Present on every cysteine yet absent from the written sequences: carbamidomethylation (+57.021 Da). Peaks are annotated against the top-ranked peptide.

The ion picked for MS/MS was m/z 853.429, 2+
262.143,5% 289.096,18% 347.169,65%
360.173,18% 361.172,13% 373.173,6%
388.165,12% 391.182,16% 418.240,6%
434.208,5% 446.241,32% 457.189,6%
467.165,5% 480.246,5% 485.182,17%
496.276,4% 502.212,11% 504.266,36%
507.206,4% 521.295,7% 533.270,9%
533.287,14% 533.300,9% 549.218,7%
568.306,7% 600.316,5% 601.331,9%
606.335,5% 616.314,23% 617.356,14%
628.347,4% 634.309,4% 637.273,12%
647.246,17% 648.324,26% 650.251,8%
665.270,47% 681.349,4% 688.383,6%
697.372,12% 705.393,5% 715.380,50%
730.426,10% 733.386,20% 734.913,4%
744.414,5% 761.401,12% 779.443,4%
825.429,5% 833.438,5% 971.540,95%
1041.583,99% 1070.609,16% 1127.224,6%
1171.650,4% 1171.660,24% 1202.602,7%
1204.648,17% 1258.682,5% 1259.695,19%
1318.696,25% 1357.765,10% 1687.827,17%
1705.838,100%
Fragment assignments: y2 +DK (262.143), y3 +E (391.182), y4 +I (504.266), y5 +I (617.356), y6 +L (730.426), y9 +PDV (1041.583), y9(2+) (521.295), y10 +Y (1204.648), y11 +N (1318.696), b3 +ACG (289.096), b4 +V (388.165), b5 +N (502.212), b6 +Y (665.270), b11 (1202.602), y3-18 (373.173), y5-17 (600.316), b5-17 (485.182), a4 (360.173), a6 (637.273), precursor (1705.838)
Sequences that fit:
1) ACGVNYPDVLIIEDK (0.99)
PTMs: only the fixed ones; Theoretical neutral mass: 1704.8393 Da; Intensity explained: 44%; Protein match: Quinone oxidoreductase (CCNA_00095, A0A0H3C4H1); Residues: 36-50; Taxon: Caulobacter vibrioides; Neutral mass: 1704.843 Da

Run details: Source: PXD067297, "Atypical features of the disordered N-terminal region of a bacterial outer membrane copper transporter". This sample is of Caulobacter vibrioides NA1000 origin. Recorded for this sample: strain: NA1000; medium: PYE. Digestion: trypsin. Instrument | timsTOF Pro.